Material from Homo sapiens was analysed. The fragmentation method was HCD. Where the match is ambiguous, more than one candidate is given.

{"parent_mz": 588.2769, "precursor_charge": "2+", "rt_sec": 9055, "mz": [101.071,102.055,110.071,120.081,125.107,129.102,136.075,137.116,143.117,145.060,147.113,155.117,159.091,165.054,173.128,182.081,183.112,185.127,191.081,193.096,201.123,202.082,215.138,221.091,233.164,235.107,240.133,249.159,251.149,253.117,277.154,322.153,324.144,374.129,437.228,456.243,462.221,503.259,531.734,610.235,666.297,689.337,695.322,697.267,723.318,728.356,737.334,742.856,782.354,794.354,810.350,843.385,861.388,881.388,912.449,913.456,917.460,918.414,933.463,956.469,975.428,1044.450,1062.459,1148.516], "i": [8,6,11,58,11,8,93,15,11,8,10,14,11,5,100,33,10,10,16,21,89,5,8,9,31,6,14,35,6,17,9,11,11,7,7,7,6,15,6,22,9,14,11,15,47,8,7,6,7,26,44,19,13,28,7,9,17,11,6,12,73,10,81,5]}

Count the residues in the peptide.
The peptide is 11 residues long.

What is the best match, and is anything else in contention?
LSGGGDWHIAY
Assignment confidence: secure

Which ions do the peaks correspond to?
110.071 (imm(H)), 136.075 (imm(Y)), 145.060 (internal-SG), 159.091 (imm(W)), 173.128 (a2), 182.081 (y1), 183.112 (b2-H2O), 185.127 (internal-IA), 201.123 (b2), 202.082 (internal-SGG), 235.107 (y2-H2O), 240.133 (b3-H2O), 251.149 (internal-HI), 253.117 (y2), 324.144 (internal-WH), 437.228 (internal-WHI), 462.221 (b9++), 503.259 (y4), 531.734 (y10++), 689.337 (y5), 782.354 (a8), 810.350 (b8), 861.388 (y7), 918.414 (y8), 975.428 (y9), 1044.450 (y10-H2O), 1062.459 (y10)

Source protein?
Ubiquitin carboxyl-terminal hydrolase 14 (USP14, P54578), residues 466 to 476.

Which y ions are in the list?
y1, y2, y4, y5, y7, y8, y9 and y10.